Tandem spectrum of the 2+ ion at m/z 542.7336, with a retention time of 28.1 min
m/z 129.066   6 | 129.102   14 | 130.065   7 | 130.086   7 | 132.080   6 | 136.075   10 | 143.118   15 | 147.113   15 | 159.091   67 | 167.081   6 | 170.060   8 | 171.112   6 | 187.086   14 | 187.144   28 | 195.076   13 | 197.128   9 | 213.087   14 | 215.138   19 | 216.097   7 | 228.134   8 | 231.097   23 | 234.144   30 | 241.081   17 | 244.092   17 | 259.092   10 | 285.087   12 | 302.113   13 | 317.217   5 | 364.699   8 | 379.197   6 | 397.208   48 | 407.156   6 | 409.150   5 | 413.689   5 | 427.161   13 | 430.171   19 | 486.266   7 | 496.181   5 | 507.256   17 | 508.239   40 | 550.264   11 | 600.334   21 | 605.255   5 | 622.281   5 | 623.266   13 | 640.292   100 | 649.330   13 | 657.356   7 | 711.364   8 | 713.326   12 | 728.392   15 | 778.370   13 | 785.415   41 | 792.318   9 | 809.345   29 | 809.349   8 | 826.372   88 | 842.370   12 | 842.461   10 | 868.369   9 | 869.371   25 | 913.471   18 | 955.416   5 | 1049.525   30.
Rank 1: EEWDQYSK (confidence 99%)
Chemical formula: C48H65N11O18
Precursor mass error: +1.6 ppm
Explained intensity: 57%
Backbone bonds with an ion: 6 of 7
Order not fixed by the main ion series: D4-Q5
Assignments: 129.102 -> y1-18 | 130.086 -> y1-17 | 136.075 -> immonium Y | 147.113 -> y1 | 159.091 -> immonium W | 216.097 -> int. DQ-28 | 231.097 -> a2 | 234.144 -> y2 | 241.081 -> b2-18 | 244.092 -> int. DQ | 259.092 -> b2 | 302.113 -> int. WD | 379.197 -> y3-18 | 397.208 -> y3 | 407.156 -> int. DQY | 413.689 -> y6^2 | 427.161 -> b3-18 | 430.171 -> int. WDQ | 507.256 -> y4-18 | 508.239 -> y4-17 | 622.281 -> y5-18 | 623.266 -> y5-17 | 640.292 -> y5 | 809.345 -> y6-17 | 826.372 -> y6 | 955.416 -> y7

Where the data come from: The material is from Staphylococcus aureus. Sample details: extract: insoluble protein fraction, trypsin digest. Proteolysis: trypsin. Spectrometer: Q Exactive.